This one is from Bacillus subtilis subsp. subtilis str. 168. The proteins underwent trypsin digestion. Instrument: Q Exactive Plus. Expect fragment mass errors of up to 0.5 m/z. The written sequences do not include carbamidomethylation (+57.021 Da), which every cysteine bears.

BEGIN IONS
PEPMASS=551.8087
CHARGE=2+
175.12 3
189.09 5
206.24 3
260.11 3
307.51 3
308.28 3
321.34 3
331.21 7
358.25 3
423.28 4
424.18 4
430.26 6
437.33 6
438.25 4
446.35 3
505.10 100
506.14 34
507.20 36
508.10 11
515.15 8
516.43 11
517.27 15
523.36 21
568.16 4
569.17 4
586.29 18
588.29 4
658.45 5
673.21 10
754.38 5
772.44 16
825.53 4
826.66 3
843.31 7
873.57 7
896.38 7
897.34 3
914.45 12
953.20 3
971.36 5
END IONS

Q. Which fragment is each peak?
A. 189.09 = y2 +GL, 331.21 = y4 +AA, 430.26 = y5 +V, 517.27 = y6 +S, 588.29 = y7 +A, 515.15 = b5, 586.29 = b6 +A, 673.21 = b7 +S, 772.44 = b8 +V, 843.31 = b9 +A, 914.45 = b10 +A, 971.36 = b11 +G, 569.17 = b6-NH3, 754.38 = b8-H2O, 825.53 = b9-H2O, 896.38 = b10-H2O

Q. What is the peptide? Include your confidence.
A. VTSLNASVAAGL
Confidence: 0.99

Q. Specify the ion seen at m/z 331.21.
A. Ion: y4. m/z: 331.21. Corresponds to the last 4 residues (AAGL), charge 1+.

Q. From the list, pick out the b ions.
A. b5, b6, b7, b8, b9, b10 and b11.

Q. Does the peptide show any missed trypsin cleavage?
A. No.